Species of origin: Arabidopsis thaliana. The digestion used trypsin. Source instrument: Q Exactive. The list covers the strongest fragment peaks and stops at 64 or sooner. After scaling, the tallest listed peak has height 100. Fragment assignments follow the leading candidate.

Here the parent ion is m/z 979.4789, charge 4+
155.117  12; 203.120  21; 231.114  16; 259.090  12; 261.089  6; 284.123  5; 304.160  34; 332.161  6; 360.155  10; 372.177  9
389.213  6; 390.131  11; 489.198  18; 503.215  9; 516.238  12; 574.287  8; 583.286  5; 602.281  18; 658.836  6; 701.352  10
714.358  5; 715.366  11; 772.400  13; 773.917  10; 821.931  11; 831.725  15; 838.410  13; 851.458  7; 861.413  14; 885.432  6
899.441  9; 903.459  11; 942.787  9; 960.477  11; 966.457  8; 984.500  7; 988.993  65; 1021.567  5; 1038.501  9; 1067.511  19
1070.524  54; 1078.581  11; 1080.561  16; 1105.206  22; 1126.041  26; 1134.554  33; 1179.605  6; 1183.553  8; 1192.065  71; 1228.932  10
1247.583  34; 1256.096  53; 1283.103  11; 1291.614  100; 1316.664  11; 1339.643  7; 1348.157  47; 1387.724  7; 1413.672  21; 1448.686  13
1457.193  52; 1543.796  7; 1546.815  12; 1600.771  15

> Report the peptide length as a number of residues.
The peptide has 34 residues.

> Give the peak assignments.
y2 +ER = 304.160 | y4 +PD = 516.238 | y6 +GK = 701.352 | y7 +H = 838.410 | y10 +VLE = 1179.605 | y11 +H = 1316.664 | y11++ = 658.836 | y13 +VQ = 1543.796 | y13++ = 772.400 | y14++ +V = 821.931 | y16++ +NY = 960.477 | y17++ +G = 988.993 | y18++ +Y = 1070.524 | y19++ +Q = 1134.554 | y20++ +D = 1192.065 | y21++ +Q = 1256.096 | y22++ +A = 1291.614 | y22+++ = 861.413 | y23++ +L = 1348.157 | y24++ +M = 1413.672 | y24+++ = 942.787 | y25++ +S = 1457.193 | y27+++ +TV = 1038.501 | y28++ +S = 1600.771 | y28+++ = 1067.511 | y29+++ +L = 1105.206 | y32+++ +EEI = 1228.932 | b2 +VM = 231.114 | b3 +E = 360.155 | b4 +E = 489.198 | b5 +I = 602.281 | b6 +L = 715.366 | b33+++ = 1247.583 | y19-NH3++ = 1126.041 | y20-NH3++ = 1183.553 | y22-NH3++ = 1283.103 | y23-NH3++ = 1339.643 | y25-NH3++ = 1448.686 | b8-H2O = 885.432 | b9-H2O = 984.500 | a2 = 203.120 | a3 = 332.161 | a5 = 574.287 | internal EE = 259.090 | internal ME = 261.089 | internal EEI = 372.177 | internal MEE = 390.131 | internal MEEI = 503.215

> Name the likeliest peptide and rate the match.
- VMEEILSTVSMLAQDQYGNYVVQHVLEHGKPDER - very high, 99%

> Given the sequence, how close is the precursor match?
-2.9 ppm, based on a calculated m/z of 979.4817.

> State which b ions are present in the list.
b2, b3, b4, b5, b6 and b33.